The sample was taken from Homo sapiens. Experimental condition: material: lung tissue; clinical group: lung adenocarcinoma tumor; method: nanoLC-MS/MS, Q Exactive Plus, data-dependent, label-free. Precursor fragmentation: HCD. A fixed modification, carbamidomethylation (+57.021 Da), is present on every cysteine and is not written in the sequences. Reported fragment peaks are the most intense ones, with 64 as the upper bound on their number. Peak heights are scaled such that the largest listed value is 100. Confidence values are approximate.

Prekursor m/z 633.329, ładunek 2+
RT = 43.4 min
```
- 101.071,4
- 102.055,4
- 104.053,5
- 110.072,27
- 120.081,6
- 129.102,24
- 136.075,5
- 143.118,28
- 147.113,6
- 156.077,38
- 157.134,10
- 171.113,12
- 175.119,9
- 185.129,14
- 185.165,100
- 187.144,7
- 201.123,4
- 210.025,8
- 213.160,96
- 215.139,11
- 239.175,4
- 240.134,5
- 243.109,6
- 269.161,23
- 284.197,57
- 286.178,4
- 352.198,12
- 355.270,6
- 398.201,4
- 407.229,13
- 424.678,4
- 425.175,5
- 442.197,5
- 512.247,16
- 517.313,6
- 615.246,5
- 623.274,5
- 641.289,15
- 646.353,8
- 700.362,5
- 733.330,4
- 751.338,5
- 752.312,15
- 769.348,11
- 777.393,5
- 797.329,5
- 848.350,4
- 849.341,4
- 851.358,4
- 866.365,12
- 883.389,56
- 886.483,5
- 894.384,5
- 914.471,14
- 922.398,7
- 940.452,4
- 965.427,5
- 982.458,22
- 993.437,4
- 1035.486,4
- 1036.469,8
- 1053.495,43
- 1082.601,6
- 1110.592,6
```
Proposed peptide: VLAVNQENEHL, probability 0.99
Mods: none
Matched intensity: 67%
Bond coverage: 8 of 10
Source protein: Alpha-actinin-4 (ACTN4, O43707)
Location: 284-294
Organism: Homo sapiens
Measured neutral mass: 1264.643 Da
Order taken from the database: V1-L2, H10-L11
Fragment matches: y(2)+ 269.161 | y(3)+ 398.201 | y(4)+ 512.247 | y(5)+ 641.289 | y(6)+ 769.348 | y(7)+ 883.389 | y(7)++ 442.197 | y(8)+ 982.458 | y(9)+ 1053.495 | b(2)+ 213.160 | b(3)+ 284.197 | y(5)-H2O+ 623.274 | y(6)-H2O+ 751.338 | y(7)-NH3+ 866.365 | y(8)-NH3+ 965.427 | y(9)-H2O+ 1035.486 | y(9)-NH3+ 1036.469 | a(2)+ 185.165 | int(AV-CO) 143.118 | int(LA-CO) 157.134 | int(AV) 171.113 | int(LA) 185.129 | int(NQ) 243.109 | immonium Q 101.071 | immonium E 102.055 | immonium H 110.072